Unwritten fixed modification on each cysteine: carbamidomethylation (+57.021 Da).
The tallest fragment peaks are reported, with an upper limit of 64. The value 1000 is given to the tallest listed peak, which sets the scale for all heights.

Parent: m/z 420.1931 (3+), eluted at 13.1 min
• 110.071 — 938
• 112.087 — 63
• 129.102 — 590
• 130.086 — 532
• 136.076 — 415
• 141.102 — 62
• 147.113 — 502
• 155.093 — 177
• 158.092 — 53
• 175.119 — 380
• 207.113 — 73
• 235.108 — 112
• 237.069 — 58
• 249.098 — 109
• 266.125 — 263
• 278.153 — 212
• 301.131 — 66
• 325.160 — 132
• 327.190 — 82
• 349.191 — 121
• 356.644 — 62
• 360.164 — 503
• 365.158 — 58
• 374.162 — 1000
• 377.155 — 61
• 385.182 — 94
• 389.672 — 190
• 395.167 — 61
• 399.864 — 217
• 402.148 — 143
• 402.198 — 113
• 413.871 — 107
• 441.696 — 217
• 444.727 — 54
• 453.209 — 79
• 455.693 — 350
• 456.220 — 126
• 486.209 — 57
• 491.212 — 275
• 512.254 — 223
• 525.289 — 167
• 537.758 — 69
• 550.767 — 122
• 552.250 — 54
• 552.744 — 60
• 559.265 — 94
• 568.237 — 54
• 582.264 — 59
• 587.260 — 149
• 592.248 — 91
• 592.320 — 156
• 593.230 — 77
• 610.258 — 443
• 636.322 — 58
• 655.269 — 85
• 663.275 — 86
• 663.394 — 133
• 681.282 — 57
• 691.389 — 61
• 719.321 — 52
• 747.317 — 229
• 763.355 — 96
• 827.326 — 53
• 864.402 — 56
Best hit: HQETGGHYAMK
ID confidence: 99%
Chemical formula: C53H79N17O17S
Calculated mass: 1257.5561 Da
Mass error: +1.1 ppm
Share of listed intensity explained: 64%
Protein: cAMP-dependent protein kinase catalytic subunit gamma (PRKACG, P22612)
Residues: 63-73
Protein's organism: Homo sapiens
Measured neutral mass: 1257.557 Da
Order taken from the database: H1-Q2
Fragment matches:
374.162  b7 2+
110.071  immonium H
129.102  y1-H2O
130.086  y1-NH3
147.113  y1
610.258  b6
136.076  immonium Y
455.693  b8 2+
491.212  b9 2+
266.125  b2
747.317  b7
512.254  y4
278.153  y2
325.160  y5 2+
349.191  y3
235.108  internal YA
249.098  b2-NH3
763.355  y7
592.248  b6-H2O
593.230  b6-NH3
207.113  internal YA-CO
301.131  internal HY
395.167  b3
377.155  b3-H2O
552.744  y10-NH3 2+
582.264  a6
365.158  b7-H2O 2+
864.402  y8
552.250  y10-H2O 2+
719.321  a7

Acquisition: The sample is from Homo sapiens. Enzyme used for proteolysis: trypsin. Precursors were fragmented using HCD.